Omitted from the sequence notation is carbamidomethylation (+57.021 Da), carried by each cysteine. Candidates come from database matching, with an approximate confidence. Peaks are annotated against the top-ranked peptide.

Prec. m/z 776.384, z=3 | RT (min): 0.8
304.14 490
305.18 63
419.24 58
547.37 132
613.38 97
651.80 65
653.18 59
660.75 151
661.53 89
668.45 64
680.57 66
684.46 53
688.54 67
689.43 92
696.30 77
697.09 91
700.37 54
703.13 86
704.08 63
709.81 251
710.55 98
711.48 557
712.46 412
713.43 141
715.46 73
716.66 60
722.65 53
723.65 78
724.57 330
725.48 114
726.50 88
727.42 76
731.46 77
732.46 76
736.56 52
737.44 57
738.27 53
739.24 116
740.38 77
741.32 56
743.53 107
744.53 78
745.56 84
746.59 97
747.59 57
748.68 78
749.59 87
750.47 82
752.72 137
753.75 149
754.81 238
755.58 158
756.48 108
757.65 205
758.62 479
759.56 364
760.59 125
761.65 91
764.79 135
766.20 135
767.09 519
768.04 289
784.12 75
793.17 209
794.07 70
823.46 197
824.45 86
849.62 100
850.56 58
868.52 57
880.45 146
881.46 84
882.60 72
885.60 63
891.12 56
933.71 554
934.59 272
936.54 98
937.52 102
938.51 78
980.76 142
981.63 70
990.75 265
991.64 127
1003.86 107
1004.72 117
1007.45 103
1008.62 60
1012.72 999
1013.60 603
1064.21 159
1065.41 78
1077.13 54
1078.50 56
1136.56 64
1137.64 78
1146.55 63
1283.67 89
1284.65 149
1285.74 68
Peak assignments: y(2) +ER = 304.14, y(3) +D = 419.24, y(4) +K = 547.37, y(6) +YL = 823.46, y(7) +I = 936.54, y(8) +A = 1007.45, y(9) +A = 1078.50, y(13)++ = 724.57, y(14)++ +H = 793.17, y(15)++ +L = 849.62, y(17)++ +PA = 933.71, y(18)++ +N = 990.75, y(19)++ +M[Oxidation] = 1064.21, b(7) = 743.53, b(8) +H = 880.45, b(14)++ = 696.30, b(17)++ +IYL = 891.12, b(19)++ +KD = 1012.72, b(20)++ +E = 1077.13, b(13)++ or y(18)+++ = 660.75, y(6) 13C = 824.45, b(8) 13C = 881.46, y(8) 13C = 1008.62
Assignment: AEM[Oxidation]NPALHPGQSAAIYLKDER [99%]
Elemental formula: C100H159N29O33S
Calculated monoisotopic mass: 2326.1376 Da
Matched intensity: 32%
Cleavages seen: 14 of 20
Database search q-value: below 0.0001

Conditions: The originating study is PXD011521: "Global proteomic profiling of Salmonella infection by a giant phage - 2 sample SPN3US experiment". Digestion enzyme: trypsin. Spectrometer: LTQ Orbitrap Velos. The fragment scans are low resolution (about ±0.5 m/z).